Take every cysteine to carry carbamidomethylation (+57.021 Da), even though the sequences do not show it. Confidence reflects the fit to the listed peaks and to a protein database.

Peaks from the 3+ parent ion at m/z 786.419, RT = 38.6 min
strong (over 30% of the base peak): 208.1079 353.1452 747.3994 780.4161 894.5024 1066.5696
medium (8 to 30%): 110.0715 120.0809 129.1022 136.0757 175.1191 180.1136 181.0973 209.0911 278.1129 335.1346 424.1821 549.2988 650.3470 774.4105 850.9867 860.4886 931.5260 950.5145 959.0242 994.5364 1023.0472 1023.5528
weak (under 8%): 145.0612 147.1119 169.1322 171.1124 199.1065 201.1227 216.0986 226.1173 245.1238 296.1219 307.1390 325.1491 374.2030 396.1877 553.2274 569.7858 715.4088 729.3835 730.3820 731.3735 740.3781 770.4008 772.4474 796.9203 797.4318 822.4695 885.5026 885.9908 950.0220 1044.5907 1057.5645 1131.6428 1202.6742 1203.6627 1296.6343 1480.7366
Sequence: QPSGAESGTLARASLALPTSSLSR (confidence 99%)
Modified residues: none
Labelled peaks:
145.06,internal SG
171.11,internal PT-28
175.12,y1
181.10,internal PT-18
199.11,internal PT
201.12,internal SL
208.11,b2-18
209.09,b2-17
216.10,internal SGA
226.12,b2
245.12,y2-17
296.12,b3-17
353.15,b4-17
374.20,y7^2
424.18,b5-17
549.30,y5
553.23,b6-17
650.35,y6
715.41,y14^2
729.38,y7-18
740.38,b16-18^2
747.40,y7
780.42,p-18^3
796.92,b17-18^2
822.47,y16^2
850.99,y17^2
860.49,y8
885.50,y18-18^2
885.99,y18-17^2
894.50,y18^2
931.53,y9
950.02,y19-18^2
950.51,y19-17^2
959.02,y19^2
994.54,y20^2
1023.05,y21^2
1023.55,y21^2 M+1
1057.56,y22-18^2
1066.57,y22^2
1131.64,y11
1202.67,y12
1480.74,b16-17

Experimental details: Experimental condition: run type: standard. Method used for fragmentation: HCD. The sample consists of synthetic peptides.